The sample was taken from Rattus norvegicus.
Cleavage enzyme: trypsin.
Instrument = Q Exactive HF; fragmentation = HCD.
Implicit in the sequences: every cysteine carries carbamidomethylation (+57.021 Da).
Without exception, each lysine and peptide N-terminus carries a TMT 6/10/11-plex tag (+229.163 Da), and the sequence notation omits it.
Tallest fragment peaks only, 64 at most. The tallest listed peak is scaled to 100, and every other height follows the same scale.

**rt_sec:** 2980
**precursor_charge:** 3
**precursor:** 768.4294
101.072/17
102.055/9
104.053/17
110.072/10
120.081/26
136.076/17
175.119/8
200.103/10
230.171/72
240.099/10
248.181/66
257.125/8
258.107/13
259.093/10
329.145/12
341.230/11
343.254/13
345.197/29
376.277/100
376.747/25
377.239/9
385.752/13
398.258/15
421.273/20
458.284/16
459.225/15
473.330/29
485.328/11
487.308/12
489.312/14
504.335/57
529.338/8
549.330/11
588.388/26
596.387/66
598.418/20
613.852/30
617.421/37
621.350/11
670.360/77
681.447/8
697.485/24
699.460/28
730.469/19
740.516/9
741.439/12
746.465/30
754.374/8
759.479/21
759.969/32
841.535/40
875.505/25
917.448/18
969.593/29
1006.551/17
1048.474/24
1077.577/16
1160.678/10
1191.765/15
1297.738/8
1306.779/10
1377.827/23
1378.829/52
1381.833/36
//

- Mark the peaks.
  y(1) +K at 376.277; y(2) +Q at 504.335; y(3) +L at 617.421; y(4) +E at 746.465; y(5) +E at 875.505; y(6) +M at 1006.551; y(7) +A at 1077.577; b(1) +L at 343.254; b(3) +AA at 485.328; b(4) +L at 598.418; b(5) +T at 699.460; b(7) +AA at 841.535; b(8) +Q at 969.593; b(11) +QEA at 1297.738; y(2)-NH3 at 487.308; b(5)-H2O at 681.447; QEA internal at 329.145; Imm-Q at 101.072; Imm-E at 102.055; Imm-M at 104.053; tag ion at 230.171

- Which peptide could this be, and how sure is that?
  #1 LAALTAAQQEAMEELQK (0.99)